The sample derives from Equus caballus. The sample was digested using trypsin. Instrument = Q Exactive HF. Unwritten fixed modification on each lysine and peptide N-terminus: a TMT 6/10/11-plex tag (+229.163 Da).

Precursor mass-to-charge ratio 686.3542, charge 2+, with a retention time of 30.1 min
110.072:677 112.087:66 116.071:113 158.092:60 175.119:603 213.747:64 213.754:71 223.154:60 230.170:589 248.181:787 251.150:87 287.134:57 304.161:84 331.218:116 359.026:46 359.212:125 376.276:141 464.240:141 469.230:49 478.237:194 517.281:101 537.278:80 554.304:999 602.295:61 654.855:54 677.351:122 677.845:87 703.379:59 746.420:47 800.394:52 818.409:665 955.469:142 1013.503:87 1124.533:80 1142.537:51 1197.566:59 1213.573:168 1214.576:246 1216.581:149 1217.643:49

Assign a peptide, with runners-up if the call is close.
EGTVSDHIER - 0.99

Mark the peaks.
ion	m/z
y1	175.119
y2	304.161
y4	554.304
y9	1013.503
b1	359.212
b3	517.281
b5	703.379
b6	818.409
b7	955.469
b7²⁺	478.237
y1-NH3	158.092
y2-NH3	287.134
y4-NH3	537.278
b6-H2O	800.394
b7-H2O²⁺	469.230
a1	331.218
p-H2O²⁺	677.351
p-NH3²⁺	677.845
internal HI-CO	223.154
internal HI	251.150
imm. H	110.072
imm. R-NH3	112.087
intact tag	230.170

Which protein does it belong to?
Phosphorylase b kinase regulatory subunit (PHKB, F7CHY6), residues 768 to 777.